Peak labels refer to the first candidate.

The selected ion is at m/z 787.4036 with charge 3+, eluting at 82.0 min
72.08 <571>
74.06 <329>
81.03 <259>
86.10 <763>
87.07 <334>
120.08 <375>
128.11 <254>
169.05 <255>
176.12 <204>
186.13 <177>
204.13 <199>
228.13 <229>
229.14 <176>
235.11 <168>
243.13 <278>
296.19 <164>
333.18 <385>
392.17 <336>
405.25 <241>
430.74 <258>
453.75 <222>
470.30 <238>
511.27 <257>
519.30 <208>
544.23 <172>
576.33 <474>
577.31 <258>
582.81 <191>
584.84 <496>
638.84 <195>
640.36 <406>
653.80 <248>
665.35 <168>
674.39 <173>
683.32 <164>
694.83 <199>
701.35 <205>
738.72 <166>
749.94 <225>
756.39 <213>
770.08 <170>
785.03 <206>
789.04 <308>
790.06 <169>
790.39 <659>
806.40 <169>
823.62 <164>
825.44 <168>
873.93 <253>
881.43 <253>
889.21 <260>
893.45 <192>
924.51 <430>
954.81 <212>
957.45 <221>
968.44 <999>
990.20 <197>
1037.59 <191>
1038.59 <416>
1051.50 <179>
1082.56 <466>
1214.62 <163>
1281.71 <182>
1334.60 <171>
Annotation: 72.08 (V immonium) | 74.06 (y1++) | 86.10 (L/I immonium) | 120.08 (F immonium) | 204.13 (y2) | 296.19 (b3-H2O) | 333.18 (y3) | 405.25 (b7++) | 453.75 (b8-H2O++) | 470.30 (b4) | 519.30 (b9++) | 576.33 (b10++) | 640.36 (b11++) | 653.80 (y11-NH3++) | 924.51 (b8) | 968.44 (y8) | 1037.59 (b9)
Call: VTLRPIEDINQIFDEMLEGK (99%)
Mods: none; Chemical formula: C104H170N26O34S; Calculated mass: 2359.2093 Da; Error: -8.6 ppm; Matched intensity: 37%; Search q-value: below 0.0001; Protein: alcohol dehydrogenase (adhP, Q88G86); Position in protein: 306-325; Taxon: Pseudomonas putida

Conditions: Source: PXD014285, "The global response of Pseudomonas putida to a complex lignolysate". Sampled organism(s): Pseudomonas putida KT2440. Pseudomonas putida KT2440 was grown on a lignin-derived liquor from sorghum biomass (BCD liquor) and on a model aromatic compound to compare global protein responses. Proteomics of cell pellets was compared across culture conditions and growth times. The proteins underwent trypsin digestion. The instrument used was 6550 iFunnel Q-TOF LC/MS.